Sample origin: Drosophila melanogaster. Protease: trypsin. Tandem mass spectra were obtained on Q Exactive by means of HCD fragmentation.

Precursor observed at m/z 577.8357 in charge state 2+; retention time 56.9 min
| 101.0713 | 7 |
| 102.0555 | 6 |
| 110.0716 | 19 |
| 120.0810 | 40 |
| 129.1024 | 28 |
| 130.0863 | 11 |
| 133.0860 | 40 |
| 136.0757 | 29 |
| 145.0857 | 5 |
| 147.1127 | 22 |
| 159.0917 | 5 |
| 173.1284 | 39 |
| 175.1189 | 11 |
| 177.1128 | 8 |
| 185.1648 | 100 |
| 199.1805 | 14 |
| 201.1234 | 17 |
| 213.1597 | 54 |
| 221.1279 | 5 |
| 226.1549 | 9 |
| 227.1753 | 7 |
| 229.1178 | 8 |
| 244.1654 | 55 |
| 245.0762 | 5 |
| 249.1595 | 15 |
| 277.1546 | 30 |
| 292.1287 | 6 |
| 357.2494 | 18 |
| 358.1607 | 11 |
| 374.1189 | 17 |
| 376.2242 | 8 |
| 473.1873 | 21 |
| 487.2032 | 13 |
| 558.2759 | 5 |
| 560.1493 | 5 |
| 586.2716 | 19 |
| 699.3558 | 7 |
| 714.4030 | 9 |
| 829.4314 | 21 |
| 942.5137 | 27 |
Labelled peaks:
147.11: y1+ +K
244.17: y2+ +P
357.25: y3+ +L
714.40: y6+ +EEV
829.43: y7+ +D
942.51: y8+ +L
213.16: b2+ +VL
699.36: b6+
129.10: y1-H2O+
130.09: y1-NH3+
226.15: y2-H2O+
185.16: a2+
199.18: LL-CO internal
201.12: LD-CO internal
227.18: LL internal
229.12: LD internal
245.08: DE internal
358.16: LDE internal
374.12: DEE internal
473.19: DEEV internal
487.20: LDEE internal
102.06: imm. E
Hits: {"VLLDEEVLPK": "secure, 99%"}
PTMs: none; Elemental formula: C53H91N11O17; Monoisotopic mass: 1153.6594 Da; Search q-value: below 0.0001; Precursor neutral mass: 1153.657 Da